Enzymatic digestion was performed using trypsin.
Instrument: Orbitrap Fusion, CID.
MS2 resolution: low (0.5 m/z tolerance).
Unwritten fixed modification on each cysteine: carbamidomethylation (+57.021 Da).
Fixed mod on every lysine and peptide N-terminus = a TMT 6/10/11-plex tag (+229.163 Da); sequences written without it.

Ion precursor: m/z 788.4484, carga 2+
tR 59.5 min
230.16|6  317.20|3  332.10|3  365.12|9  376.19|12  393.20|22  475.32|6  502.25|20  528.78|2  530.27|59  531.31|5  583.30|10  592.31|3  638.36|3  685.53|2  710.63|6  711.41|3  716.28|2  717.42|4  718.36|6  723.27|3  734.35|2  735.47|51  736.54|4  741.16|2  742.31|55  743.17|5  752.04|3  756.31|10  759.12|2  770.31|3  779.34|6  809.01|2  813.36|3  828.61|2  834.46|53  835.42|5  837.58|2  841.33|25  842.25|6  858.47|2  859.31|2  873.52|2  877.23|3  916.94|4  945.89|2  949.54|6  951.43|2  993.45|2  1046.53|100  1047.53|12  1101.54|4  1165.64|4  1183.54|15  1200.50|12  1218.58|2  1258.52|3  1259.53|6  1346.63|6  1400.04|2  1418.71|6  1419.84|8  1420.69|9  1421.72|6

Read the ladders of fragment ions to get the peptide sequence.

From precursor m/z 788.4484 and charge 2+, the neutral mass comes to 1574.882 Da.

y ions read from the C-terminal end; the starting point is water plus a proton (19.018):
y1 376.19: +357.17 = K(+229.16)
y2 475.32: +99.13 = V
y3 638.36: +163.04 = Y
y4 735.47: +97.11 = P
y5 834.46: +98.99 = V
y6 949.54: +115.08 = D
y7 1046.53: +96.99 = P
y8 1183.54: +137.01 = H
Last y ion to whole peptide (MH+): 392.35 = Y with the terminal +229.16

b series, reading in from the N-terminus, initial value a proton (1.007):
b1 393.20: +392.19 = Y with the terminal +229.16
b2 530.27: +137.07 = H
b4 742.31: +212.04 = a gap consistent with D + P, or L/I + V
b5 841.33: +99.02 = V
b7 1101.54: +260.21 = a gap consistent with E + M, or F + L/I, or L/I + M(+15.99), or P + Y
b8 1200.50: +98.96 = V
Remainder from the last b ion to MH+ minus water: 357.38 = K(+229.16)

Peptide matched to the spectrum: YHPDVPYVK, computed mass 1574.886 Da.

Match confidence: 0.99
Peak labels: 1046.53 y7, 530.27 b2, 742.31 b4, 834.46 y5, 735.47 y4, 841.33 b5, 393.20 b1, 502.25 a2, 1183.54 y8, 376.19 y1, 1047.53 y7+i, 1200.50 b8, 583.30 y8-H2O^2, 365.12 a1, 718.36 y4-NH3, 475.32 y2, 949.54 y6, 779.34 parent-H2O^2, 842.25 b5+i, 743.17 b4+i, 835.42 y5+i, 531.31 b2+i, 1101.54 b7, 1165.64 y8-H2O, 717.42 y4-H2O, 736.54 y4+i, 592.31 y8^2, 638.36 y3, 813.36 a5